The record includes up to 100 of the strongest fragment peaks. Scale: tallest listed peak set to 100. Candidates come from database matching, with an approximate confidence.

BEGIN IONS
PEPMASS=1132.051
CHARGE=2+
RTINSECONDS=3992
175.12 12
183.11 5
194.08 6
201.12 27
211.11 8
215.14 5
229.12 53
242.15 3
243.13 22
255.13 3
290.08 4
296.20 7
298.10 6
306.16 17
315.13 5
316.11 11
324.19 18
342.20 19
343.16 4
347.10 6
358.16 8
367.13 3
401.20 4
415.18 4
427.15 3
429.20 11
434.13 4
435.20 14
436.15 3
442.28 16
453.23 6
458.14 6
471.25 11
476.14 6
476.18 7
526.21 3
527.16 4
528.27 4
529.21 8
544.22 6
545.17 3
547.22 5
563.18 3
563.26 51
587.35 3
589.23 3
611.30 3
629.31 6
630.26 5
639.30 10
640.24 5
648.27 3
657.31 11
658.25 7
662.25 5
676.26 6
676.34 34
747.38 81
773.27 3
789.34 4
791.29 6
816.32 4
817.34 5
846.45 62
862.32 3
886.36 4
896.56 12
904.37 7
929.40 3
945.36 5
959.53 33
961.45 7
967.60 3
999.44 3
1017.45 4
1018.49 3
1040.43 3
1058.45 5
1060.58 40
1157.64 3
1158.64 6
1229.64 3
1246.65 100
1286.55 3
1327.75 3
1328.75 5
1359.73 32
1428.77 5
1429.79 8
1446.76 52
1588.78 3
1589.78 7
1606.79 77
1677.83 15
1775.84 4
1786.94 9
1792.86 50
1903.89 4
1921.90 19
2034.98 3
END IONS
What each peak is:
175.12,y1 +R
306.16,y2 +M
435.20,y3 +E
563.26,y4 +Q
676.34,y5 +I
747.38,y6 +A
846.45,y7 +V
959.53,y8 +I
1060.58,y9 +T
1246.65,y11 +DA
1359.73,y12 +I
1446.76,y13 +S
1606.79,y14 +C(cam)
1677.83,y15 +A
1792.86,y16 +N(deam)
1921.90,y17 +E
961.45,y17^2
2034.98,y18 +I
229.12,b2 +EV
342.20,b3 +I
471.25,b4 +E
657.31,b6 +N(deam)A
817.34,b7 +C(cam)
904.37,b8 +S
1017.45,b9 +I
1588.78,y14-H2O
1589.78,y14-NH3
1775.84,y16-NH3
1903.89,y17-H2O
211.11,b2-H2O
324.19,b3-H2O
453.23,b4-H2O
639.30,b6-H2O
886.36,b8-H2O
999.44,b9-H2O
1286.55,b12-H2O
201.12,a2
629.31,a6
215.14,int TI
242.15,int IQ
243.13,int IE
298.10,int EN(deam)A-H2O
316.11,int EN(deam)A
347.10,int N(deam)AC(cam)
358.16,int IEN(deam)
401.20,int IDAT
429.20,int IEN(deam)A
434.13,int N(deam)AC(cam)S
476.14,int EN(deam)AC(cam)
476.18,int C(cam)SID
Putative peptide: EVIEN(deam)AC(cam)SIDATIVAIQEMR
Confidence: almost certain, 99%
PTMs: deamidation on N5 and carbamidomethylation on C7; Formula: C94H159N25O35S2; Monoisotopic mass: 2262.0872 Da; Matched intensity: 81%; Bonds covered: 17 of 19; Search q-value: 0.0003; Order taken from the database: E1-V2, D10-A11

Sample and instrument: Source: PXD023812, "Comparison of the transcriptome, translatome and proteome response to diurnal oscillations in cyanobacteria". The sample under study is from Synechocystis sp. PCC 6803 substr. GT-I. The sample: strain: PCC 6803 substrain GT-I; material: cells; medium: BG-11; setting: turbidostat photobioreactor, artificial day-night light regime, 7% CO2. The protease here was trypsin. Fragmentation was carried out by HCD, with Q Exactive HF as the instrument.